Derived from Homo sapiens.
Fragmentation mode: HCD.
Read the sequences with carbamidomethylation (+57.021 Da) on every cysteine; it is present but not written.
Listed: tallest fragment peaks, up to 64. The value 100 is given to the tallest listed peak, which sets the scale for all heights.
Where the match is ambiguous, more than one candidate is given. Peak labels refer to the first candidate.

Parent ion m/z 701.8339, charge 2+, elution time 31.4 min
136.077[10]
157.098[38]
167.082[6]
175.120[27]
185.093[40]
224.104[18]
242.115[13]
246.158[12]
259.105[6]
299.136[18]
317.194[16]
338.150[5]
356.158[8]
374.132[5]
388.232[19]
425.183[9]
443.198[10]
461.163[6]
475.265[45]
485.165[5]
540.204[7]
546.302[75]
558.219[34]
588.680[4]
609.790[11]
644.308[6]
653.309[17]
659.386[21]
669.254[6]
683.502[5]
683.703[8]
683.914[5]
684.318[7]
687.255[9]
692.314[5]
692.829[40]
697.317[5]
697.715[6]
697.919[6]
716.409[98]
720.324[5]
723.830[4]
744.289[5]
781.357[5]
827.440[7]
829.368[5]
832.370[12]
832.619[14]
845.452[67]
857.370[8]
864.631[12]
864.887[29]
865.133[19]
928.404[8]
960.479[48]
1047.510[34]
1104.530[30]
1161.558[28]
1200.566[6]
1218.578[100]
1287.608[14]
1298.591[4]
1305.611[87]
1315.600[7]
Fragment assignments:
175.120 → y1 +R
246.158 → y2 +A
317.194 → y3 +A
388.232 → y4 +A
475.265 → y5 +S
546.302 → y6 +A
659.386 → y7 +L
716.409 → y8 +G
845.452 → y9 +E
960.479 → y10 +D
1047.510 → y11 +S
1104.530 → y12 +G
1161.558 → y13 +G
1218.578 → y14 +G
609.790 → y14++
1305.611 → y15 +S
653.309 → y15++
185.093 → b2 +PS
242.115 → b3 +G
299.136 → b4 +G
356.158 → b5 +G
558.219 → b7 +SD
687.255 → b8 +E
744.289 → b9 +G
857.370 → b10 +L
928.404 → b11 +A
827.440 → y9-H2O
1200.566 → y14-H2O
1287.608 → y15-H2O
644.308 → y15-H2O++
167.082 → b2-H2O
224.104 → b3-H2O
338.150 → b5-H2O
425.183 → b6-H2O
540.204 → b7-H2O
669.254 → b8-H2O
157.098 → a2
829.368 → a10
692.829 → precursor-H2O++
259.105 → internal SGGG
Interpretation: PSGGGSDEGLASAAAR
Estimated confidence: 0.99
Modifications: none
Calculated monoisotopic mass: 1401.6484 Da
Precursor mass error: +3.4 ppm
Matched intensity: 84%
Taxon: Homo sapiens
Residues the ladder does not order: none